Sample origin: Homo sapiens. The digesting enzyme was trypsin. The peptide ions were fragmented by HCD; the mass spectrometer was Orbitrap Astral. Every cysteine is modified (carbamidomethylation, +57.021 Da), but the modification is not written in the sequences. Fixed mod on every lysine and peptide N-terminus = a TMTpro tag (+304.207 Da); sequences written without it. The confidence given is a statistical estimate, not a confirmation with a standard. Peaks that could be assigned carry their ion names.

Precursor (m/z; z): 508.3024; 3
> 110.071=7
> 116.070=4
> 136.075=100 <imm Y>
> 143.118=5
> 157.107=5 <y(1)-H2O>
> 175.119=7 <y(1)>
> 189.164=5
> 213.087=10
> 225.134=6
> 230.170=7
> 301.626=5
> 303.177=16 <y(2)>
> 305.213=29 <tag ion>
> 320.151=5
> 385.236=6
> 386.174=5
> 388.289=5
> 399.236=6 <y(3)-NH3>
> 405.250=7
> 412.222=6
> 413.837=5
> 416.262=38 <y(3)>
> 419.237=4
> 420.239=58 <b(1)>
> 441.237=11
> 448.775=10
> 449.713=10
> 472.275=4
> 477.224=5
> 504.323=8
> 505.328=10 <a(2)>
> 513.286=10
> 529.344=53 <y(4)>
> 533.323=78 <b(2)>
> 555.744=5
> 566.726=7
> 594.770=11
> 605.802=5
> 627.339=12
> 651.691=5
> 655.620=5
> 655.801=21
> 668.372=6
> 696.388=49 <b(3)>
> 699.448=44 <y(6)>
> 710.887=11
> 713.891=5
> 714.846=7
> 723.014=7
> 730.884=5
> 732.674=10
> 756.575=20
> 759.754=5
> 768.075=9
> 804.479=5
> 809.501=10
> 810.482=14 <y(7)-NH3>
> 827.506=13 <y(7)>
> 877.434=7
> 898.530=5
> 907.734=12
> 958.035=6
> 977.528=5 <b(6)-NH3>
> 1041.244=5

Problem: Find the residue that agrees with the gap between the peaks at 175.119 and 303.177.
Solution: The interval measures 128.058 and matches glutamine (Q), residue mass 128.059.

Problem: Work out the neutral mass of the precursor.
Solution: 1521.885 Da, obtained as 3 × (m/z − 1.00728).

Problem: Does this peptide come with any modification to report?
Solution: Nope.

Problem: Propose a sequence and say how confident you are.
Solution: DLYQGLLLQR - very high